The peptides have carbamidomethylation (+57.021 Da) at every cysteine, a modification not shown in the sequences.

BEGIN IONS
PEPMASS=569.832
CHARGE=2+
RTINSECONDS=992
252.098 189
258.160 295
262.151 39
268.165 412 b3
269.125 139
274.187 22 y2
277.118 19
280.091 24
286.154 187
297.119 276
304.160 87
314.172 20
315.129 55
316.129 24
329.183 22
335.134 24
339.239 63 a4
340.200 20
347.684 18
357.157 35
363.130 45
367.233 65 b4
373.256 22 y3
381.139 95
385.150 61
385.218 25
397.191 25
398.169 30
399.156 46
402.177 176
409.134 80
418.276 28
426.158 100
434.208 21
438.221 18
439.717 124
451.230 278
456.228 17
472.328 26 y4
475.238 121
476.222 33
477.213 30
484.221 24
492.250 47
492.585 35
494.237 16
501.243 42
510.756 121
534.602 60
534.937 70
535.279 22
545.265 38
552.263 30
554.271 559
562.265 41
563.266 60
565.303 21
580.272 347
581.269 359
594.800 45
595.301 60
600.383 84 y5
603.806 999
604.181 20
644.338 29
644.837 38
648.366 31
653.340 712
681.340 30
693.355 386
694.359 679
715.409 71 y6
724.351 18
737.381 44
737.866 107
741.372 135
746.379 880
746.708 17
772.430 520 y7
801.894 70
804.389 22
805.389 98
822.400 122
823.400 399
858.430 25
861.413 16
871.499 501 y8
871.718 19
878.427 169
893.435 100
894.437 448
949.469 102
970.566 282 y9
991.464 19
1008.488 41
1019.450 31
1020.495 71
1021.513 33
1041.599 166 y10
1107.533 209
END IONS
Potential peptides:
1. PAVVGDQVVVR	firm
Chemical formula: C50H87N15O15
Calculated monoisotopic mass: 1137.6506 Da
Matched intensity: 17%
Neutral mass: 1137.649 Da

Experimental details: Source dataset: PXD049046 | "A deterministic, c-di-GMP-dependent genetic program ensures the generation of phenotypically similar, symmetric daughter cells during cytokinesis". The sample originates from Myxococcus xanthus. Recorded for this sample: material: cells; treatment: biotin 100 µM and cephalexin 35 µg/ml; time: 4 h; medium: 1% CTT liquid medium; extract: streptavidin enrichment of biotinylated proteins, on-bead tryptic digest. Enzyme: trypsin. Fragmentation: HCD; instrument: Orbitrap Exploris 480.